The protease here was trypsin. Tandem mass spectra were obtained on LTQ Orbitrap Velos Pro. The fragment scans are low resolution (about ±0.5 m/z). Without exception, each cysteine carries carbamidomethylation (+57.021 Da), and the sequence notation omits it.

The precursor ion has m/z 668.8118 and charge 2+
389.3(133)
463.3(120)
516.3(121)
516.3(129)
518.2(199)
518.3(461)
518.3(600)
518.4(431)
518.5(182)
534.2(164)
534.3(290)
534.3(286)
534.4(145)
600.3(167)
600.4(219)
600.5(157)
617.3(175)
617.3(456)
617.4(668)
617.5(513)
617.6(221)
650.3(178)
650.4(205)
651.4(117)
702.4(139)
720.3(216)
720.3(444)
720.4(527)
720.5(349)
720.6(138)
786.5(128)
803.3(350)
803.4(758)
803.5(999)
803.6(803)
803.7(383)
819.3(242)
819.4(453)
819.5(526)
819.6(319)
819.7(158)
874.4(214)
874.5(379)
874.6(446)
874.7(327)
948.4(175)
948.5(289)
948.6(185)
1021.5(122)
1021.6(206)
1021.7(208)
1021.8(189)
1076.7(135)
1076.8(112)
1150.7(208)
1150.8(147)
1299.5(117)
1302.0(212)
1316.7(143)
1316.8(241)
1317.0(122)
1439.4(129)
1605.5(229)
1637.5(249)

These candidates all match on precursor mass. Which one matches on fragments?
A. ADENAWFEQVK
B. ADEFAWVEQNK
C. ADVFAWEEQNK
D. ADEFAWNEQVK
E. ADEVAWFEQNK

B: ADEFAWVEQNK. A count of matched b and y ions gives 3 for A, 13 for B, 6 for C, 8 for D and 7 for E.

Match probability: 0.99
Annotated peaks:
389.3	y3+
463.3	b4+
516.3	b5-H2O+
518.3	y4+
534.3	b5+
600.4	y5-NH3+
617.4	y5+
702.4	b6-H2O+
720.4	b6+
786.5	y6-NH3+
803.5	y6+
819.5	b7+
874.6	y7+
948.5	b8+
1021.7	y8+
1076.7	b9+
1150.7	y9+